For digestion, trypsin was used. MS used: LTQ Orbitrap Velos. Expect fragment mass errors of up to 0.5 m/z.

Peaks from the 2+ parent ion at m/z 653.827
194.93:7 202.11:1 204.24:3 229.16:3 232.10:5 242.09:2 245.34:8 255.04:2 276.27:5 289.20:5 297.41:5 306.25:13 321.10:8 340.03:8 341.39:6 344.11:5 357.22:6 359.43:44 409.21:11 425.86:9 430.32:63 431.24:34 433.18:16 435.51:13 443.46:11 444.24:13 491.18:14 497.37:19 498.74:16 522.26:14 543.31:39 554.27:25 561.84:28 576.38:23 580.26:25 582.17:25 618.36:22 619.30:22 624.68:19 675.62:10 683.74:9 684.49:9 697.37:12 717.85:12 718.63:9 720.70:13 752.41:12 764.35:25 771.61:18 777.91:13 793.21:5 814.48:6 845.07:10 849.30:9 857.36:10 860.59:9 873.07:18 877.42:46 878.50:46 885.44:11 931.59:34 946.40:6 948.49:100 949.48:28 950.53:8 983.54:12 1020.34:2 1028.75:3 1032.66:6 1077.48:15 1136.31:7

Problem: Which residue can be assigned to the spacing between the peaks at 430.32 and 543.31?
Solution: Gap 112.99: leucine or isoleucine (L/I), residue mass 113.08.

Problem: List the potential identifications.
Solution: DLFC[Carbamidomethyl]DLLAPSR
Estimated probability: 0.99
Also possible: none in contention

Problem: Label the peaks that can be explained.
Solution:
- 229.16: b2
- 341.39: y3-H2O
- 359.43: y3
- 430.32: y4
- 543.31: y5
- 764.35: b6
- 771.61: y7
- 877.42: b7
- 931.59: y8
- 948.49: b8
- 949.48: b8 isotope

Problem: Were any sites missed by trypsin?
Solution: No, none.

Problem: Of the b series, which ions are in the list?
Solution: b2, b6, b7 and b8.

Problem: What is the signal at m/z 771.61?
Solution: The ion y7 accounts for m/z 771.61: the last 7 residues (DLLAPSR), charge 1+.